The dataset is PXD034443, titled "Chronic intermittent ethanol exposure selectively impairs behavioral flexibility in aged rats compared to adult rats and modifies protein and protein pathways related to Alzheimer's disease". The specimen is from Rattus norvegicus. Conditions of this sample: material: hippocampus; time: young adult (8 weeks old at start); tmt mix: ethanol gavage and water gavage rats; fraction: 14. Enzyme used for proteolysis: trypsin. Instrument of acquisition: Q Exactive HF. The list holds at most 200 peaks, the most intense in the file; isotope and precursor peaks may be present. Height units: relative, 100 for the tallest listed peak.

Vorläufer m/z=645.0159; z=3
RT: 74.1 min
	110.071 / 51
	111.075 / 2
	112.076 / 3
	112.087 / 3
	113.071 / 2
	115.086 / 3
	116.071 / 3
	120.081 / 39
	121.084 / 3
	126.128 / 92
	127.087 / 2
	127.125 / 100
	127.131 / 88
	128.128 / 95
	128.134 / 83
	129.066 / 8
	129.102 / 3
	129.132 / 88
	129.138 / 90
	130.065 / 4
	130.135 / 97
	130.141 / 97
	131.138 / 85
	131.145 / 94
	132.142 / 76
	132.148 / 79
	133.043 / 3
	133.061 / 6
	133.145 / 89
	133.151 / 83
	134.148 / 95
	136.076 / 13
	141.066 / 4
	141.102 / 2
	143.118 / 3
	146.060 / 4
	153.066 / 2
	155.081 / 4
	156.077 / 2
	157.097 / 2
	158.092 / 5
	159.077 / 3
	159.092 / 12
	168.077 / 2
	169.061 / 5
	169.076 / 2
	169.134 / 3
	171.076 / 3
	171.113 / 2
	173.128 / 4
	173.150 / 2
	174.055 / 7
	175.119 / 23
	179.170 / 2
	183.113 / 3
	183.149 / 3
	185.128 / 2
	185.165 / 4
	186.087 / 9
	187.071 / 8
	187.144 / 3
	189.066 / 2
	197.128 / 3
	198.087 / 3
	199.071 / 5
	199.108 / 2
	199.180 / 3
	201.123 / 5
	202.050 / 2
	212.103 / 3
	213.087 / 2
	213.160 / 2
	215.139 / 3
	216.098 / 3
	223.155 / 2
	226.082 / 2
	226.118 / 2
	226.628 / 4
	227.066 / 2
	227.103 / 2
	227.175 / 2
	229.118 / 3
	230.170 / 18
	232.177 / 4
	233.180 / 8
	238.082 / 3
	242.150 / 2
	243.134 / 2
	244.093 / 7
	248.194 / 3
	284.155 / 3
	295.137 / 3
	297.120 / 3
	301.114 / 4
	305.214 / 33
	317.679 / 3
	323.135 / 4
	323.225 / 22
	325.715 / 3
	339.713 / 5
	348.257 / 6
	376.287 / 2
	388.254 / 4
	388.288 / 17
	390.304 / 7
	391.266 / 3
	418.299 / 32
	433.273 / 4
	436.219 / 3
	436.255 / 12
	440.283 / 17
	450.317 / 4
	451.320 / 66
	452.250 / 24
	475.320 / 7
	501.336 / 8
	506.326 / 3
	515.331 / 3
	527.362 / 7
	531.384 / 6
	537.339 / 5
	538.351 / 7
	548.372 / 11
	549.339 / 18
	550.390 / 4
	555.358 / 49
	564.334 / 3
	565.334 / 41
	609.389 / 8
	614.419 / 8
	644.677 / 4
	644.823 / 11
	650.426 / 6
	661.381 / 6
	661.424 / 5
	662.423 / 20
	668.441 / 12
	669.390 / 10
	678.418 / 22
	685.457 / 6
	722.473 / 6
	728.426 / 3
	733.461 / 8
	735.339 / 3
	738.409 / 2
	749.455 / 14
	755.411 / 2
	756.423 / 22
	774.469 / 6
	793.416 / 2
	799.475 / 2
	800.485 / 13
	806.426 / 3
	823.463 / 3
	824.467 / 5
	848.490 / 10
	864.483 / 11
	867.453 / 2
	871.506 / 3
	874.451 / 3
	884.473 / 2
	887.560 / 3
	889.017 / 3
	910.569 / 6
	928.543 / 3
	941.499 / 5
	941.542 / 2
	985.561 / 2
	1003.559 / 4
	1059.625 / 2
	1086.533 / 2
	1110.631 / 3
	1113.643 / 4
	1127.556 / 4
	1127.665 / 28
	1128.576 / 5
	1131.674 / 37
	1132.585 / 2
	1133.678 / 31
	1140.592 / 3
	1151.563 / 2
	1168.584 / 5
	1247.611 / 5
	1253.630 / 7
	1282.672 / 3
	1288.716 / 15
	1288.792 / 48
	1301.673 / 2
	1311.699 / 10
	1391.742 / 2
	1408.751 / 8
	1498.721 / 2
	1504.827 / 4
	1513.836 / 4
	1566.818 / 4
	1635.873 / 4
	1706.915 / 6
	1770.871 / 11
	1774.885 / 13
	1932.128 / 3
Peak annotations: 126.128 reporter ion | 127.125 reporter ion | 127.131 reporter ion | 128.128 reporter ion | 128.134 reporter ion | 129.132 reporter ion | 129.138 reporter ion | 130.135 reporter ion | 130.141 reporter ion | 131.138 reporter ion | 131.145 reporter ion | 132.142 reporter ion | 132.148 reporter ion | 133.145 reporter ion | 133.151 reporter ion | 134.148 reporter ion | 159.092 imm(W) | 301.114 int. DQG | 305.214 tag ion | 451.320 y_1 | 452.250 b_1 | 501.336 b_2-CH4SO | 537.339 a_2 | 565.334 b_2 | 614.419 b_3-CH4SO | 650.426 a_3 | 669.390 y_2 | 678.418 b_3 | 685.457 b_4-CH4SO | 738.409 y_3-H2O | 749.455 b_4 | 756.423 y_3 | 800.485 b_5-CH4SO | 864.483 b_5 | 867.453 y_4-NH3 | 884.473 y_4 | 928.543 b_6-CH4SO | 941.499 y_5 | 985.561 b_7-CH4SO
Likeliest peptide: [TMTpro]-M[Oxidation]LLADQGQSW[Dioxidation]K[TMTpro] (confidence 90%)
Chemical formula: C72[13C]14H139N17[15N]4O26S | Calculated monoisotopic mass: 1932.0272 Da | Error: -0.7 ppm | Cleavages seen: 10 of 10 | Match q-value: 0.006 | Neutral mass: 1932.026 Da | Order taken from the database: none